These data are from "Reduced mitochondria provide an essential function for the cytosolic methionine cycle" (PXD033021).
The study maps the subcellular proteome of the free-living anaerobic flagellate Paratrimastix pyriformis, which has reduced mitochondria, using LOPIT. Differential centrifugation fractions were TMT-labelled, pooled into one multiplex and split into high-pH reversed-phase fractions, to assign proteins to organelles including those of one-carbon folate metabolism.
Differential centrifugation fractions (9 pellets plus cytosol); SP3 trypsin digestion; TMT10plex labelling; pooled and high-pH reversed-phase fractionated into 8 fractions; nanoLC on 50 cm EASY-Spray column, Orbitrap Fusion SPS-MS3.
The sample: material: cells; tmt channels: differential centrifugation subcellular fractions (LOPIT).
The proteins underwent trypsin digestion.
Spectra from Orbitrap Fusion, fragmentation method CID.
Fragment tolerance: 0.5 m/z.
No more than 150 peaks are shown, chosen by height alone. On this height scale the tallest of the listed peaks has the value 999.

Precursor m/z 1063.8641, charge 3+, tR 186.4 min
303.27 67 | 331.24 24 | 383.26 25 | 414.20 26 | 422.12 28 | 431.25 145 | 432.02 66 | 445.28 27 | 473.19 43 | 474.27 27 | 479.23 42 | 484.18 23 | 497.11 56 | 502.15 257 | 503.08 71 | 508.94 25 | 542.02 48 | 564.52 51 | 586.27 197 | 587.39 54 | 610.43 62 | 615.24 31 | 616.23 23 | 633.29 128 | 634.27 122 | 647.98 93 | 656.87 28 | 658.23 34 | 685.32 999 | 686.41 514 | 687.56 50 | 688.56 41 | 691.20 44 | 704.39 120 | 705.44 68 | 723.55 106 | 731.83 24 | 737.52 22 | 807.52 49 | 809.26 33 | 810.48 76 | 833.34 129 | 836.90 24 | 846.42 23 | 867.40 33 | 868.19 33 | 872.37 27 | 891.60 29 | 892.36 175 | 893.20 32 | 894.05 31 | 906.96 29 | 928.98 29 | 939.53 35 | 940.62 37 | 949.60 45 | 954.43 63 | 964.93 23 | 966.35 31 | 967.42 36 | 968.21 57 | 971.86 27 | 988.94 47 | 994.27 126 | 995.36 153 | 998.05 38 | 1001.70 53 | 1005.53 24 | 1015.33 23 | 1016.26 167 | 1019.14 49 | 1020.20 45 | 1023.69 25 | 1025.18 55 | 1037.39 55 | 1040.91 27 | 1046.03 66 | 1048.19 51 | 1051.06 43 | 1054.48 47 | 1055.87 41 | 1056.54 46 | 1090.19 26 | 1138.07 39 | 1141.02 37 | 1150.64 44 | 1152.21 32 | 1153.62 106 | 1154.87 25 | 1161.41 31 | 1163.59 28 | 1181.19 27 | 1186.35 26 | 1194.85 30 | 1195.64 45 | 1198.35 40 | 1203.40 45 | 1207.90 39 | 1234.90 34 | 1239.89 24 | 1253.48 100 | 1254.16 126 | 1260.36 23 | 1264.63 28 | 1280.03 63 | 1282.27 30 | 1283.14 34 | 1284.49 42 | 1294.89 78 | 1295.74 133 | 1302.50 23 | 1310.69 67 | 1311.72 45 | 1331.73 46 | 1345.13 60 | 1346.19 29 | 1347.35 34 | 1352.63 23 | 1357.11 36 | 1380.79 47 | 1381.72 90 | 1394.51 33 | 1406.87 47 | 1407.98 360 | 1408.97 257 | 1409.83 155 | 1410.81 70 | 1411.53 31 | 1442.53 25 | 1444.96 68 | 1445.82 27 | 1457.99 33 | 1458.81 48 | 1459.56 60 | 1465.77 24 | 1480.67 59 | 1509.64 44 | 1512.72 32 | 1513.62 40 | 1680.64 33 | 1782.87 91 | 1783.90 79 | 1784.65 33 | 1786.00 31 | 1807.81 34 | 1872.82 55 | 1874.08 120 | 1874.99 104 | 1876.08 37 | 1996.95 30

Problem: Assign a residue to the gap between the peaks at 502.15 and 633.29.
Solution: The residue mass of methionine (M) is 131.04, which matches the gap of 131.14.

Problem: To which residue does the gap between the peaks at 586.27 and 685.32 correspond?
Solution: The step is 99.05; valine (V) has residue mass 99.07 and matches it.

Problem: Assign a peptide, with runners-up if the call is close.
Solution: (tmt)-GWLVPPSSQILPEVFDMAC(cam)EAMAQQR (prob. 0.99)

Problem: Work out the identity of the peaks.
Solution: y2+ = 303.27, y3+ = 431.25, a2+ = 445.28, b2+ = 473.19, y4+ = 502.15, y4+ isotope = 503.08, b3+ = 586.27, b3+ isotope = 587.39, y5+ = 633.29, b10++ = 647.98, b4+ = 685.32, b4+ isotope = 686.41, y6+ = 704.39, y6+ isotope = 705.44, y7+ = 833.34, y15++ = 892.36, a9+ = 1153.62, y22++ = 1253.48, b11+ = 1407.98, b11+ isotope = 1408.97, y15+ = 1782.87, y15+ isotope = 1783.90

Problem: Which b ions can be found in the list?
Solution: b2, b3, b4, b10 and b11.

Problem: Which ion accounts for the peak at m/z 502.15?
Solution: The ion y4+ gives the peak at m/z 502.15; it corresponds to the last 4 residues (AQQR), charge 1+.

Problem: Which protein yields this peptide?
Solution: ceramide glucosyltransferase (PAPYR_4873, A0ABQ8UJB9), residues 420 to 445.